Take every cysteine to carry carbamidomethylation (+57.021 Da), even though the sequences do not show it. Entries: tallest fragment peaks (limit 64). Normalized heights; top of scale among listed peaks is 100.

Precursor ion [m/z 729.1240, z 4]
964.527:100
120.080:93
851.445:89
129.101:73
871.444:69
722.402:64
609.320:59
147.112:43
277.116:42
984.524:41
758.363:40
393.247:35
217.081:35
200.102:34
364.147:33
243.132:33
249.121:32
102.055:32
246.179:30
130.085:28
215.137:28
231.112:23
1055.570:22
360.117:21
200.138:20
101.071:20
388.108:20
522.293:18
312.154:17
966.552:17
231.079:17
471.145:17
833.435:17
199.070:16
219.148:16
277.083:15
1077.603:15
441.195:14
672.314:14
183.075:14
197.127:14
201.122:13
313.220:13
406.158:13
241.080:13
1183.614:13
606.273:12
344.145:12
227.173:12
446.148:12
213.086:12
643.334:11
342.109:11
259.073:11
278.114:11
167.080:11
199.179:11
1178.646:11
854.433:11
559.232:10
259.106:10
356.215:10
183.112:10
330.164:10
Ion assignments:
ion	m/z
y1 +K	147.11
y2 +V	246.18
y3 +F	393.25
y3++	197.13
y4 +E	522.29
y5 +S	609.32
y6 +L	722.40
y7 +E	851.45
y8 +I	964.53
y9 +L	1077.60
y10 +T	1178.65
b2 +AK	200.14
b3 +L	313.22
b6 +SQD	643.33
b7 +D	758.36
b8 +L	871.44
b9 +L	984.52
b10 +A	1055.57
b11 +Q	1183.61
y1-H2O	129.10
y1-NH3	130.09
y7-H2O	833.44
b2-NH3	183.11
int SE-H2O	199.07
int LL-CO	199.18
int AQ	200.10
int LS	201.12
int TL	215.14
int SE	217.08
int LL	227.17
int IE	243.13
int FE-CO	249.12
int EM(+15.99)-H2O	259.07
int FE-H2O	259.11
int EM(+15.99)	277.08
int FE	277.12
int ELS-H2O	312.15
int ELS	330.16
int DDL	344.15
int LIE	356.22
int SEF	364.15
int FEE	406.16
int SQDD	446.15
immonium Q	101.07
immonium E	102.06
immonium F	120.08
Possible identities:
- AKLSQDDLLAQFEEM(+15.99)TLIELSEFVK (prob. 0.99)
PTMs: oxidation on M15
Chemical formula: C130H209N29O44S
Backbone bonds with an ion: 18 of 24
Protein's organism: Streptomyces coelicolor

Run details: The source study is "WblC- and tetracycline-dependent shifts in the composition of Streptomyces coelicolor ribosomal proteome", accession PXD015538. Source organism: Streptomyces coelicolor A3(2). The study tests whether the antibiotic-responsive transcription factor WblC (WhiB7) changes the protein composition of ribosomes during tetracycline stress in Streptomyces coelicolor. 70S ribosome fractions from untreated wild type, tetracycline-treated wild type and tetracycline-treated ΔwblC cells were compared by label-free quantitative proteomics. Sample conditions: strain: A3(2); material: 70S ribosome fraction; genotype: wild type; treatment: untreated. Protein cleavage by trypsin. Mass spectrometer Q Exactive, fragmentation HCD.